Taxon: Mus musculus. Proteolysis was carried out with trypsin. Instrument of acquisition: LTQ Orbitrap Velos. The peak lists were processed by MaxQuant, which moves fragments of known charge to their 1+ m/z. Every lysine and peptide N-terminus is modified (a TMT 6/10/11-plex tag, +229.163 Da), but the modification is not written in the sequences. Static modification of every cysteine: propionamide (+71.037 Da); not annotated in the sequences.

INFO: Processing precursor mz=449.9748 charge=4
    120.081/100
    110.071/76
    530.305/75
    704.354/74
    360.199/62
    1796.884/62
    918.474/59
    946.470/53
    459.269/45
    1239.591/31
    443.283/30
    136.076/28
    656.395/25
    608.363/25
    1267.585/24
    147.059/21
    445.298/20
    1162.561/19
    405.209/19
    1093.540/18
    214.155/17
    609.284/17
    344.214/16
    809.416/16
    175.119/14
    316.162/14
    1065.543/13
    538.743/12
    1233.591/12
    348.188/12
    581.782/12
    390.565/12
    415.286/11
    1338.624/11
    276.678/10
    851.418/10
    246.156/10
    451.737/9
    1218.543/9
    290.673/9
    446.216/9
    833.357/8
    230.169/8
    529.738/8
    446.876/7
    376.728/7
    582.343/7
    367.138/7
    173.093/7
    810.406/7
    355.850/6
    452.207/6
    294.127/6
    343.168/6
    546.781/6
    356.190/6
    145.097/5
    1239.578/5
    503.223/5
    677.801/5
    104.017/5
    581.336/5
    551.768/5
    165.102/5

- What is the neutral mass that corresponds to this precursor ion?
  Neutral mass: 1795.870 Da; formula: (m/z − 1.00728) × 4.

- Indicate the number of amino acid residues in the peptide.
  A total of 13 residues.

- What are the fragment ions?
  175.119 is y1 | 246.156 is y2 | 360.199 is y3 | 459.269 is y4 | 530.305 is y5 | 704.354 is y6 | 851.418 is y7 | 551.768 is y9 2+ | 609.284 is y10 2+ | 677.801 is y11 2+ | 452.207 is y11 3+ | 344.214 is b1 | 443.283 is b2 | 290.673 is b3 2+ | 348.188 is b4 2+ | 809.416 is b5 | 405.209 is b5 2+ | 946.470 is b6 | 316.162 is b6 3+ | 1093.540 is b7 | 1267.585 is b8 | 1338.624 is b9 | 446.876 is b9 3+ | 343.168 is y3-NH3 | 415.286 is a2 | 918.474 is a6 | 1065.543 is a7 | 1239.591 is a8 | 1796.884 is precursor | 367.138 is HDN internal | 110.071 is H immonium | 120.081 is F immonium | 230.169 is intact tag

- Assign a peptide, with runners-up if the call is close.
  NVHDNHFCAVNAR, near certain, 99%

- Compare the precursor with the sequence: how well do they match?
  The computed m/z is 449.9758; the error is therefore -2.1 ppm.

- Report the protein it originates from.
  Coronin-2B (Coro2b, Q8BH44), residues 39 to 51.

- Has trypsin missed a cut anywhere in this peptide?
  There are none.

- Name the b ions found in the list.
  b1, b2, b3, b4, b5, b6, b7, b8 and b9.